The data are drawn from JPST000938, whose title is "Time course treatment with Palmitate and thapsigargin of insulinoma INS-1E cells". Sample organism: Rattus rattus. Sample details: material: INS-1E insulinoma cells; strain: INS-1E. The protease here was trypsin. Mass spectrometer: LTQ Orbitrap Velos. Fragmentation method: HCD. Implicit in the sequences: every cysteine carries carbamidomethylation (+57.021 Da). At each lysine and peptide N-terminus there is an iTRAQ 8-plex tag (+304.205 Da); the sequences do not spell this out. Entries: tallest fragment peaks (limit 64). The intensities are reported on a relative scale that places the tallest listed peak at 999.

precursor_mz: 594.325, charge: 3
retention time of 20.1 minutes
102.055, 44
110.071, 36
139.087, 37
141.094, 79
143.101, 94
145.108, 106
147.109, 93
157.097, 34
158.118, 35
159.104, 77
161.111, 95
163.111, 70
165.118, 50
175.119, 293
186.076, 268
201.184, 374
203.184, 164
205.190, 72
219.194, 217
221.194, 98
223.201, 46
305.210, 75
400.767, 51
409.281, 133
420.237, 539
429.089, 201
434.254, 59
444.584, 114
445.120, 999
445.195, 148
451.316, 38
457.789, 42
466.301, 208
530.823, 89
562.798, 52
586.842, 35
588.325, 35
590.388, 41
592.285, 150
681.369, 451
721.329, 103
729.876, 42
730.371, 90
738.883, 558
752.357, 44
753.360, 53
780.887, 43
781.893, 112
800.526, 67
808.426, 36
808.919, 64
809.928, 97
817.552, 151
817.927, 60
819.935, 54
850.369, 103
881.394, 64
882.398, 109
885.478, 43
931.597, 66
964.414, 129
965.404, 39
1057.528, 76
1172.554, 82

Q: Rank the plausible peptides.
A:
  N[Deamidated]GDEENPLKR (very strong)

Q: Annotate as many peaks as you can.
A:
175.119  y1
817.552  y4
409.281  y4++
931.597  y5
466.301  y5++
530.823  y6++
681.369  y9++
420.237  b1
592.285  b3
721.329  b4
850.369  b5
964.414  b6
590.388  y2-NH3
800.526  y4-NH3
400.767  y4-NH3++
457.789  y5-NH3++
588.325  prec-H2O+++
102.055  imm E
305.210  cleaved tag
965.404  b6 13C

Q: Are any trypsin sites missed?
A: The enzyme failed to cut after K9, giving a count of 1.

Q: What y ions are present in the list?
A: y1, y4, y5, y6 and y9.

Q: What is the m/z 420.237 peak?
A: Peak m/z 420.237 -> b1: the first residue (N), charge 1+.